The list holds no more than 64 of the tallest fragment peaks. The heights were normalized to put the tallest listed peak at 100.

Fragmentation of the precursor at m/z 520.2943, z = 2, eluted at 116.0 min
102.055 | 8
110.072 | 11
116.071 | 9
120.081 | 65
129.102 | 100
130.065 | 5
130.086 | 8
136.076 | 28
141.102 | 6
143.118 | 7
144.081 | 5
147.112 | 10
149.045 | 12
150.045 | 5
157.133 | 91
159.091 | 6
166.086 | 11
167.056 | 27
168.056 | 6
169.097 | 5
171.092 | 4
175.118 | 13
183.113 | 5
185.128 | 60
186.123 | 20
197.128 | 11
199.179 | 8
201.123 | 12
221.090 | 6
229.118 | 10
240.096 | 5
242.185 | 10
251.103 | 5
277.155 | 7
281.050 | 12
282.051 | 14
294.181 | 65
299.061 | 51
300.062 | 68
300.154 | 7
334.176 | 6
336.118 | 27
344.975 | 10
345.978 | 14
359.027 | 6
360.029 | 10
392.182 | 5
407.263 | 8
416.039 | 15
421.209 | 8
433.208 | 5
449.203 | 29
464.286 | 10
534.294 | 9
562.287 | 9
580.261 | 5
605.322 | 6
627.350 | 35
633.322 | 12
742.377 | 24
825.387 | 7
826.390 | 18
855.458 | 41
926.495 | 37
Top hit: LAIDYGIKF (low); LALDYGIKF (low)
What each peak is, assuming the first: 120.081 imm(F); 136.076 imm(Y); 157.133 a2; 166.086 y1; 185.128 b2; 201.123 internal ID-CO; 221.090 internal YG; 229.118 internal ID; 242.185 internal IK; 277.155 y2-NH3; 294.181 y2; 300.154 internal AID; 334.176 internal YGI; 336.118 internal DYG; 392.182 internal IDY; 407.263 y3; 449.203 internal IDYG; 464.286 y4; 627.350 y5; 633.322 b6; 742.377 y6; 855.458 y7; 926.495 y8

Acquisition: The sample under study is from Mus musculus. The sample: genotype: wild type; material: spleen; extract: integral membrane fraction (carbonate-extracted); time: adult. Digested with trypsin.